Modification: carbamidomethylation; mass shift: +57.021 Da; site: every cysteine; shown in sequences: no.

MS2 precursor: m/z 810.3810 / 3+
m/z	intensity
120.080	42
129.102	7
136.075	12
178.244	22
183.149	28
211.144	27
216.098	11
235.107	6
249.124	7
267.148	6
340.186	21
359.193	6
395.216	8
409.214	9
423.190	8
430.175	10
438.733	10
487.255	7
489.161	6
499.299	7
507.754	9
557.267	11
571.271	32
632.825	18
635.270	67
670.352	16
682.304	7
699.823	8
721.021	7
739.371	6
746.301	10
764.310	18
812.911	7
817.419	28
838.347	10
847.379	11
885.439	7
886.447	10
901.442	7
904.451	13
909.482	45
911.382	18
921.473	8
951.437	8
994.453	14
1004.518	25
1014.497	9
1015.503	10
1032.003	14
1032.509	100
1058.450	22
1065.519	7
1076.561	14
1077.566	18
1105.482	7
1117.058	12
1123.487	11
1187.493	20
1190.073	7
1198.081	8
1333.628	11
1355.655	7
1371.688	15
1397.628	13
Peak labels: 423.190 -> y(3) +M(+15.99)EK, 635.270 -> y(5) +PD, 764.310 -> y(6) +E, 911.382 -> y(7) +F, 1058.450 -> y(8) +F, 1187.493 -> y(9) +E, 1397.628 -> y(11) +PL, 994.453 -> y(16) 2+, 557.267 -> b(5), 670.352 -> b(6) +L, 817.419 -> b(7) +F, 409.214 -> b(7) 2+, 904.451 -> b(8) +S, 1032.509 -> b(9) +Q, 1371.688 -> b(12) +PLE, 129.102 -> y(1)-H2O, 359.193 -> y(3)-CH4SO, 571.271 -> y(5)-CH4SO, 746.301 -> y(6)-H2O, 847.379 -> y(7)-CH4SO, 1123.487 -> y(9)-CH4SO, 1333.628 -> y(11)-CH4SO, 886.447 -> b(8)-H2O, 1014.497 -> b(9)-H2O, 507.754 -> b(9)-H2O 2+, 1004.518 -> a(9), 183.149 -> int. PL-CO, 211.144 -> int. PL, 216.098 -> int. SQ, 235.107 -> int. FS, 340.186 -> int. PLE, 487.255 -> int. PLEF, 489.161 -> int. EPDM(+15.99), 120.080 -> F immonium, 1015.503 -> b(9)-H2O M+1
Likeliest peptide: GDRLDLFSQPLEFFEPDM(+15.99)EK [0.99]
Share of listed intensity explained: 68%; Backbone bonds with an ion: 12 of 19; Protein's organism: Prevotella intermedia; Precursor neutral mass: 2428.121 Da; Residues the ladder does not order: G1-L4, P10-L11, P16-D17, M18-K20

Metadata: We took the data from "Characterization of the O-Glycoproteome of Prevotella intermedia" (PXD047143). The sample analysed here came from Prevotella intermedia ATCC 25611 = DSM 20706. Cleavage enzyme: trypsin. Note that the instrument was Orbitrap Fusion Lumos.